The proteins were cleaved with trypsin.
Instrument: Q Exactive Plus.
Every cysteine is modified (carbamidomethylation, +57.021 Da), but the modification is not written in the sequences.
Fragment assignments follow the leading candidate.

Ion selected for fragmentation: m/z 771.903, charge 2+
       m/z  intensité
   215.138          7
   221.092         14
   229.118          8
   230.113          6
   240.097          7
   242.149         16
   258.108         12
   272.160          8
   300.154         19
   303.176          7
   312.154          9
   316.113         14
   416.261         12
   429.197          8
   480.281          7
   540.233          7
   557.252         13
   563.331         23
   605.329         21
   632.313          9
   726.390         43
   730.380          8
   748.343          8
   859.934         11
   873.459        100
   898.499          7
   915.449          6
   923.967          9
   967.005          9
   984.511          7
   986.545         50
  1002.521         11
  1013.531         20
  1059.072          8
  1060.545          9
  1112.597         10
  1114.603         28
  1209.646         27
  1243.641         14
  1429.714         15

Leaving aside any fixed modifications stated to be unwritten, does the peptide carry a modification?
The answer is no.

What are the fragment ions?
303.176 (y(2)), 416.261 (y(3)), 563.331 (y(4)), 726.390 (y(5)), 873.459 (y(6)), 986.545 (y(7)), 1114.603 (y(8)), 1243.641 (y(9)), 1429.714 (y(11)), 300.154 (b(3)), 429.197 (b(4)), 557.252 (b(5)), 540.233 (b(5)-NH3), 272.160 (a(3)), 230.113 (int. EQ-CO), 240.097 (int. EQ-H2O), 242.149 (int. QI), 258.108 (int. EQ), 316.113 (int. GEE)

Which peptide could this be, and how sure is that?
IGEEQIFYFLQR (prob. 0.99)

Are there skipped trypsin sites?
None present.

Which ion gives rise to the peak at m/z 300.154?
It is b(3) at m/z 300.154: the first 3 residues (IGE), charge 1+.

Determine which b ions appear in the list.
b3, b4 and b5.

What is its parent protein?
Iron-sulfur cluster formation ABC transporter (sufB, A0A6B9XTB6), residues 431 to 442 (not unique: other genes encoding it, 1).